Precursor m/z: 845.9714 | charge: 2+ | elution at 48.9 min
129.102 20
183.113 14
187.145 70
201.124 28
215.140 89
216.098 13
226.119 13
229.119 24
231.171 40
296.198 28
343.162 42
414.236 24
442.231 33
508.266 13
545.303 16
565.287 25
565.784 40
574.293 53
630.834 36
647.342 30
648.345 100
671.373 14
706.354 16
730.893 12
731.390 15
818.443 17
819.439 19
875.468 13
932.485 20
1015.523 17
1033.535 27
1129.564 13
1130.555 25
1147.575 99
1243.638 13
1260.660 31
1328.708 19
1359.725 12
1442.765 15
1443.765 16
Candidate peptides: {"LDNVKTFNTNIVTLV": "confident, 99%"}
Modifications: none
Chemical formula: C76H127N19O24
Calculated monoisotopic mass: 1689.9301 Da
Precursor error: -1.1 ppm
Intensity explained: 75%
Bond coverage: 11 of 14
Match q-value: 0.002
Taxon: Faecalibacterium duncaniae
Measured neutral mass: 1689.928 Da
Matched peaks: internal TL-CO = 187.15 | a2 = 201.12 | internal TL = 215.14 | internal NT = 216.10 | b2 = 229.12 | y2 = 231.17 | b3 = 343.16 | a4 = 414.24 | b4 = 442.23 | b9-H2O^2 = 508.27 | b10-H2O^2 = 565.29 | b10-NH3^2 = 565.78 | b10^2 = 574.29 | b11^2 = 630.83 | b6 = 671.37 | b13^2 = 730.89 | b13^2 M+1 = 731.39 | b7 = 818.44 | b8 = 932.49 | b9-H2O = 1015.52 | b9 = 1033.54 | b10-H2O = 1129.56 | b10-NH3 = 1130.56 | b10 = 1147.58 | b11-NH3 = 1243.64 | b11 = 1260.66 | b12 = 1359.73 | b13-H2O = 1442.77 | b13-H2O M+1 = 1443.77

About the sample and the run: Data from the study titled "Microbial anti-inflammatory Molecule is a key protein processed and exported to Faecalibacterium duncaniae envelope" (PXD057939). Sample from Faecalibacterium duncaniae. Conditions of this sample: strain: A2-165; medium: BHIS-GAC (brain heart infusion, yeast extract, glucose, acetate, cysteine); material: culture supernatant; extract: Oasis HLB solid-phase extraction, 10 kDa filtrate (peptides); time: 25 h (late stationary phase). Enzyme field: none; sample not digested. Precursors were fragmented using HCD; instrument: Orbitrap Fusion Lumos.